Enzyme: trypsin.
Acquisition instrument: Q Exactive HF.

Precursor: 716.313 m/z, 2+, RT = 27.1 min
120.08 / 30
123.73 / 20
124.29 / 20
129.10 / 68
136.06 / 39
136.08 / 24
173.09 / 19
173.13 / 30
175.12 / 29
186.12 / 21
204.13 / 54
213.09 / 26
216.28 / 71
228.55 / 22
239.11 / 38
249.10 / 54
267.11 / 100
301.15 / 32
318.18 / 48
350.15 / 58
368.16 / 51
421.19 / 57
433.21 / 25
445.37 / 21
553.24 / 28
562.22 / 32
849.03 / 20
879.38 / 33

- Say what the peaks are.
  y2+ +GK = 204.13, y3+ +N = 318.18, y4+ +D = 433.21, y8+ = 879.38, b2+ +[Acetyl]-SH = 267.11, b3+ +T = 368.16, b5+ +AN = 553.24, y1-H2O+ = 129.10, y2-H2O+ = 186.12, y3-NH3+ = 301.15, b2-H2O+ = 249.10, b3-H2O+ = 350.15, b4-H2O+ = 421.19, a2+ = 239.11, TA internal = 173.09, PD internal = 213.09, imm(F) = 120.08

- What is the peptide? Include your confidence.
  #1 [Acetyl]-SHTANPDSFDNGK (almost certain)

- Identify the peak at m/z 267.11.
  m/z 267.11 = b2+; the first 2 residues (SH), charge 1+.

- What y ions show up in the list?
  y2, y3, y4 and y8.